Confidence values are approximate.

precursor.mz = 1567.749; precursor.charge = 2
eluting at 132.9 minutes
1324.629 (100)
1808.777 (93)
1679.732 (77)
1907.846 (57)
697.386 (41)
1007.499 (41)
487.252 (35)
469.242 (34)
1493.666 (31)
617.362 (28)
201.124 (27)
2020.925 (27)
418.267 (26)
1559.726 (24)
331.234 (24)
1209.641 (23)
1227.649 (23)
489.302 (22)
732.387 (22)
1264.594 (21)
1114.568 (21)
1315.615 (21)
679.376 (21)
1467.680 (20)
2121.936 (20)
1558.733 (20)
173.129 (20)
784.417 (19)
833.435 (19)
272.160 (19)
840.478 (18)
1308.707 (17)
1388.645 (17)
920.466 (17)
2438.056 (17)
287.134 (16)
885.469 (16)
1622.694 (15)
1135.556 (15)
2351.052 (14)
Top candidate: TVASQPISTQTLVEGENDEQSSTDQASAIK (0.99)
Modified residues: none; Cleavages seen: 23 of 29; Protein: E3 ubiquitin-protein ligase UBR4 (UBR4, Q5T4S7); Protein positions: 205-234; Order not shown by the fragments: T1-V2, P6-I7, Q10-T11, N17-D18, A28-K30
Labelled peaks: 331.234 -> y3 +AIK, 418.267 -> y4 +S, 489.302 -> y5 +A, 617.362 -> y6 +Q, 732.387 -> y7 +D, 833.435 -> y8 +T, 920.466 -> y9 +S, 1007.499 -> y10 +S, 1135.556 -> y11 +Q, 1264.594 -> y12 +E, 1493.666 -> y14 +ND, 1622.694 -> y15 +E, 1679.732 -> y16 +G, 1808.777 -> y17 +E, 1907.846 -> y18 +V, 2020.925 -> y19 +L, 2351.052 -> y22 +TQT, 1324.629 -> y25(2+) +PIS, 1388.645 -> y26(2+) +Q, 1467.680 -> y28(2+) +AS, 201.124 -> b2 +TV, 272.160 -> b3 +A, 487.252 -> b5 +SQ, 697.386 -> b7 +PI, 784.417 -> b8 +S, 885.469 -> b9 +T, 1114.568 -> b11 +QT, 1227.649 -> b12 +L, 1315.615 -> y25-H2O(2+), 469.242 -> b5-H2O, 679.376 -> b7-H2O, 1209.641 -> b12-H2O, 1308.707 -> b13-H2O, 173.129 -> a2, 1558.733 -> precursor-H2O(2+), 287.134 -> internal ASQ

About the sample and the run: In terms of species, the sample is from Homo sapiens. The sample: material: cells; strain: 143B.TK- and its rho0 derivative (mixed); method: SILAC labelling, Q Exactive; silac mix: rho0 cells versus parental 143B.TK- cells. Digestion: trypsin. Acquired with HCD fragmentation.